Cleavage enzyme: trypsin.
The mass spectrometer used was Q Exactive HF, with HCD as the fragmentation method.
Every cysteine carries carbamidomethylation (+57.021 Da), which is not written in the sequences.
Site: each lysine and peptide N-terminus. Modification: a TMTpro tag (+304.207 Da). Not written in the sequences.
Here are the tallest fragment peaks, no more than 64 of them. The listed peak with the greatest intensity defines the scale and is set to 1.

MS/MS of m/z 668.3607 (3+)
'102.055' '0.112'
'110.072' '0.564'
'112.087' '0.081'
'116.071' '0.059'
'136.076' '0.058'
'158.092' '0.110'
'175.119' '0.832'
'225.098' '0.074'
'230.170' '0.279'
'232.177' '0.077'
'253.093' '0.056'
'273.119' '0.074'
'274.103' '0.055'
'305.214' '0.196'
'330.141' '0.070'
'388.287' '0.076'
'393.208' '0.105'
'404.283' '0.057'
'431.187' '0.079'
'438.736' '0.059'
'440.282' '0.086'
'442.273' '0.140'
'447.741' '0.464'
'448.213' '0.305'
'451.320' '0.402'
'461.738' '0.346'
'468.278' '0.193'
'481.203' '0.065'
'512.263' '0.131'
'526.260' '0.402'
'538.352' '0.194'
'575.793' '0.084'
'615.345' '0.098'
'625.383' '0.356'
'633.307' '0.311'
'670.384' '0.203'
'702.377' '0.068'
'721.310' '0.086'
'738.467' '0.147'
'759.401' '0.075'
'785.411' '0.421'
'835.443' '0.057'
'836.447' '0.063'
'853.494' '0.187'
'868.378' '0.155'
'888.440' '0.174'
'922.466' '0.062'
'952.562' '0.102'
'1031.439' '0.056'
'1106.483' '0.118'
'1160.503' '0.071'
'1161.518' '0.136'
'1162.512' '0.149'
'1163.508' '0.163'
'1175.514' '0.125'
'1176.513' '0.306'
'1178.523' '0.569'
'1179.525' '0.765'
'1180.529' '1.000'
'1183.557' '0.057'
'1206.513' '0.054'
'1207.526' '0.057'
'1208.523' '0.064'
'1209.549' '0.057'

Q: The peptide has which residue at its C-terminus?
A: K, lysine.

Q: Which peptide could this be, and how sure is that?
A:
1) HLDDHEVDISSK - almost certain, 99%

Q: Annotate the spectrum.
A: 102.055 immonium E | 110.072 immonium H | 305.214 intact tag | 393.208 b4^2+ | 442.273 b1 | 451.320 y1 | 461.738 b5^2+ | 481.203 internal-LDDH | 526.260 b6^2+ | 538.352 y2 | 575.793 b7^2+ | 625.383 y3 | 633.307 b8^2+ | 670.384 b3 | 738.467 y4 | 785.411 b4 | 853.494 y5 | 922.466 b5 | 952.562 y6
Apparently also in the isolation window: YFSGETGDR, 2+, precursor 668.33. Ions: 175.119 y1 | 448.213 y4 | 615.345 b2 | 702.377 b3 | 721.310 y7 | 759.401 b4 | 868.378 y8 | 888.440 b5